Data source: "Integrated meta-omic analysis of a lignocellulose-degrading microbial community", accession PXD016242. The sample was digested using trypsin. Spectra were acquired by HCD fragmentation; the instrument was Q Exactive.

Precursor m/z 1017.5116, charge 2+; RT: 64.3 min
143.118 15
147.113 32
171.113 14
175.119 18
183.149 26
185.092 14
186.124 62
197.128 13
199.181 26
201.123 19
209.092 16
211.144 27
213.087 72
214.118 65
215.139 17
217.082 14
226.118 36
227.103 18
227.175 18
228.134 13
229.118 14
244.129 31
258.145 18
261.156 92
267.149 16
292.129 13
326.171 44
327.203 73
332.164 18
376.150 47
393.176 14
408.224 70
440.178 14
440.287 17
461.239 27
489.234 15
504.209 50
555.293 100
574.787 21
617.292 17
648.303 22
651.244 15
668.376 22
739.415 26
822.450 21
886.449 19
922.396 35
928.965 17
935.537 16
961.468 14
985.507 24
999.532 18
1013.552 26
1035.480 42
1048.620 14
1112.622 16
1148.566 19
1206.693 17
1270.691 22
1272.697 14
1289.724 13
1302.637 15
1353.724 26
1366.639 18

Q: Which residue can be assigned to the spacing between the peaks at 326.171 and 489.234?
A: Gap: 163.063 | Match: tyrosine (Y) | Residue mass: 163.063

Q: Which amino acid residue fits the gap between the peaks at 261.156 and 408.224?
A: Taking the difference yields 147.068, in agreement with phenylalanine (F), residue mass 147.068.

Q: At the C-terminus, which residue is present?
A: Lysine [K].

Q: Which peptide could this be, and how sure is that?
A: IPDYQM[+15.9949]SALLMAIYFNK - 0.98

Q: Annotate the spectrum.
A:
m/z 147.113: y1
m/z 261.156: y2
m/z 408.224: y3
m/z 886.449: y7
m/z 999.532: y8
m/z 1112.622: y9
m/z 1270.691: y11
m/z 211.144: b2
m/z 326.171: b3
m/z 489.234: b4
m/z 617.292: b5
m/z 922.396: b8
m/z 1035.480: b9
m/z 1148.566: b10
m/z 244.129: y2-17
m/z 1353.724: y12-64
m/z 183.149: a2
m/z 461.239: a4
m/z 985.507: p-64^2
m/z 376.150: internal PDY
m/z 504.209: internal PDYQ
m/z 651.244: internal PDYQM[+15.9949]

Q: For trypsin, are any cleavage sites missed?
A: None present.

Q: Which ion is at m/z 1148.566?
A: Peak m/z 1148.566 -> b10: the first 10 residues (IPDYQMSALL), charge 1+.

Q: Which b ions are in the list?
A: b2, b3, b4, b5, b8, b9 and b10.